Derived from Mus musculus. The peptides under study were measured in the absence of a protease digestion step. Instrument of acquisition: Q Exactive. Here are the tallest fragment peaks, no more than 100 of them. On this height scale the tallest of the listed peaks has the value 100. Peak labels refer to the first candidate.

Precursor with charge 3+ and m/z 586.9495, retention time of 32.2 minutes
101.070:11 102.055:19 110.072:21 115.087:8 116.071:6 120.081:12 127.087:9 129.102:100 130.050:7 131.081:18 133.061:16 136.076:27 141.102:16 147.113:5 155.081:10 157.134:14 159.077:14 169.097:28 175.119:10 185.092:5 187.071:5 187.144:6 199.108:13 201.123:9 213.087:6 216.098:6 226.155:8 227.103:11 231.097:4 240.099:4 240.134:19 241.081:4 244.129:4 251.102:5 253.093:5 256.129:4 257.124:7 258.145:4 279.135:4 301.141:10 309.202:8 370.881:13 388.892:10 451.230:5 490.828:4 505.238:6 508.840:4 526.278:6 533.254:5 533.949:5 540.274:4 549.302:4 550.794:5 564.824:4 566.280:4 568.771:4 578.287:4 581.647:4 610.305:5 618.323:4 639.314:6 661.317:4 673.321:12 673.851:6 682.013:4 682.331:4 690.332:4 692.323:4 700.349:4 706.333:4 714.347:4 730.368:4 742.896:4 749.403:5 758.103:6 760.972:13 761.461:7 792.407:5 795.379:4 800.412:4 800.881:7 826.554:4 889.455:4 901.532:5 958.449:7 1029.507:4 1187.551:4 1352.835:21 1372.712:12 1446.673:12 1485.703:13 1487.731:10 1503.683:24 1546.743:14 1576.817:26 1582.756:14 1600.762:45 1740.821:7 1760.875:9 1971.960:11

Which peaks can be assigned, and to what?
958.449 is y7, 1029.507 is y8, 1187.551 is y10, 673.321 is y12++, 1446.673 is y13, 1503.683 is y14, 1600.762 is y15, 800.881 is y15++, 159.077 is b2, 256.129 is b3, 682.331 is b14++, 1485.703 is y14-H2O, 1582.756 is y15-H2O, 131.081 is a2, 216.098 is internal GTG, 136.076 is imm. Y

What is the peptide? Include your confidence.
TGPGTGTGTAYDRKDYV
Reliability: 99%

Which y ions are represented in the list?
y7, y8, y10, y12, y13, y14 and y15.